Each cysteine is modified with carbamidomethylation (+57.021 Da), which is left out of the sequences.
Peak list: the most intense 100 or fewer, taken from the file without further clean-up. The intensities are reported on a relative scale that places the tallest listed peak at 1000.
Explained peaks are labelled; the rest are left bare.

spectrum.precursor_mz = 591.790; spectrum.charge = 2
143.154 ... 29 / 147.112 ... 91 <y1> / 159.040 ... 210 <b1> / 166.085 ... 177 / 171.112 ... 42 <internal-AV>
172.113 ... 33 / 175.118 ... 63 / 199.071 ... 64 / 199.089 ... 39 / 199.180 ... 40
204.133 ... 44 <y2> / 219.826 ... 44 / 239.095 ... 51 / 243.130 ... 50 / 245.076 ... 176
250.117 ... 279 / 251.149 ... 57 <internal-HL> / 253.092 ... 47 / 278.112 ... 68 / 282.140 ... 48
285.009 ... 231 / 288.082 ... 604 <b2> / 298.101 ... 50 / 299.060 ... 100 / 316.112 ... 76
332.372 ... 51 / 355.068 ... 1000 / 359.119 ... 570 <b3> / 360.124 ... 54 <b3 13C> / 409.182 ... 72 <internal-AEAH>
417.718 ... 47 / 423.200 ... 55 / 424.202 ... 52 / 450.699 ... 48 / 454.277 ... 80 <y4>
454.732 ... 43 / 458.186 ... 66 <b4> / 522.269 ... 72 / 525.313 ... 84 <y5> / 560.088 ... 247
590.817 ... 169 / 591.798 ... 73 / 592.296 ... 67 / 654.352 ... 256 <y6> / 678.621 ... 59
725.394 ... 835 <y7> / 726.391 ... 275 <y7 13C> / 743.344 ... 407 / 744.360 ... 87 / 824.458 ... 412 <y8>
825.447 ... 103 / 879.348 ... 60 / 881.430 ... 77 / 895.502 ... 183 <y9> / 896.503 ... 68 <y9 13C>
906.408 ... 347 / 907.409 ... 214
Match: (carb)-DEAVAEAHLGK
Chance of being right: 99%
Next best: none
Chemical formula: C49H79N15O19
Theoretical neutral mass: 1181.5677 Da
Cleavages seen: 9 of 10
Taxon: Homo sapiens

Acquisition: Taxon: Homo sapiens. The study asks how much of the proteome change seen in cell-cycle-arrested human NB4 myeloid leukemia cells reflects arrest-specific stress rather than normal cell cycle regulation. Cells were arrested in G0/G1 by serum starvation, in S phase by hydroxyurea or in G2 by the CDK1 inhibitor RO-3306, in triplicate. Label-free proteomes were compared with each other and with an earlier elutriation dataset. Ion dissociation was performed by HCD.